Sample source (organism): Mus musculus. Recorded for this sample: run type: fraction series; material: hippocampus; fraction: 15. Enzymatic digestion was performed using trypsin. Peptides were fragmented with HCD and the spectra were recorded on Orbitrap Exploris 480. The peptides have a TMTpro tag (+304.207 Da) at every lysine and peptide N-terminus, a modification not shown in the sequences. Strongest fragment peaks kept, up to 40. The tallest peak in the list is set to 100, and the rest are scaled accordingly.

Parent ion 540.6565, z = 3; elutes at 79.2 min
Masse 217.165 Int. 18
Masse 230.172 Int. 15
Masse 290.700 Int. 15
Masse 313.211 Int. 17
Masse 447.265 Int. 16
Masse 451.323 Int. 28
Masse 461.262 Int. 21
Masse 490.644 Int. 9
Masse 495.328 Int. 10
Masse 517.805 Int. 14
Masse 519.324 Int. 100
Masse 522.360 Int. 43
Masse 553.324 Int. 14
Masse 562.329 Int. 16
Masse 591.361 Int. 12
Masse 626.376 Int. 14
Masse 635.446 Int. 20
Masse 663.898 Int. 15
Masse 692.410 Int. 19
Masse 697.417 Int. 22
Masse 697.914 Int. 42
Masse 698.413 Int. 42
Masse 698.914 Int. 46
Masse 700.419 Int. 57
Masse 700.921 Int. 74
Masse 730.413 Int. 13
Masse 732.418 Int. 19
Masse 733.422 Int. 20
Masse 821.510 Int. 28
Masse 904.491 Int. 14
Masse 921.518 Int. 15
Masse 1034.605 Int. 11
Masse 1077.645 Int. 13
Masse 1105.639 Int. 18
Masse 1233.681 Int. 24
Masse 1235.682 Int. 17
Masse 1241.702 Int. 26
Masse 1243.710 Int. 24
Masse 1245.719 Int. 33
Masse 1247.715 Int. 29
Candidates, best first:
  RFTM(ox)ELAK, probability 0.90
Mods: oxidation on M4; Formula: C60[13C]14H124N14[15N]4O19S; Calculated monoisotopic mass: 1618.9362 Da; Intensity explained: 27%; Neutral mass: 1618.948 Da
Fragment assignments:
Masse 217.165 Int. 18 unknown
Masse 230.172 Int. 15 unknown
Masse 290.700 Int. 15 unknown
Masse 313.211 Int. 17 unknown
Masse 447.265 Int. 16 y5-H2O++
Masse 451.323 Int. 28 y1+
Masse 461.262 Int. 21 unknown
Masse 490.644 Int. 9 unknown
Masse 495.328 Int. 10 unknown
Masse 517.805 Int. 14 unknown
Masse 519.324 Int. 100 precursor-CH4SO+++
Masse 522.360 Int. 43 y2+
Masse 553.324 Int. 14 unknown
Masse 562.329 Int. 16 unknown
Masse 591.361 Int. 12 b2-NH3+
Masse 626.376 Int. 14 unknown
Masse 635.446 Int. 20 y3+
Masse 663.898 Int. 15 unknown
Masse 692.410 Int. 19 b3-NH3+
Masse 697.417 Int. 22 unknown
Masse 697.914 Int. 42 unknown
Masse 698.413 Int. 42 unknown
Masse 698.914 Int. 46 unknown
Masse 700.419 Int. 57 unknown
Masse 700.921 Int. 74 unknown
Masse 730.413 Int. 13 unknown
Masse 732.418 Int. 19 unknown
Masse 733.422 Int. 20 unknown
Masse 821.510 Int. 28 unknown
Masse 904.491 Int. 14 unknown
Masse 921.518 Int. 15 b5-CH4SO+
Masse 1034.605 Int. 11 unknown
Masse 1077.645 Int. 13 unknown
Masse 1105.639 Int. 18 b7-CH4SO+
Masse 1233.681 Int. 24 unknown
Masse 1235.682 Int. 17 unknown
Masse 1241.702 Int. 26 unknown
Masse 1243.710 Int. 24 unknown
Masse 1245.719 Int. 33 unknown
Masse 1247.715 Int. 29 unknown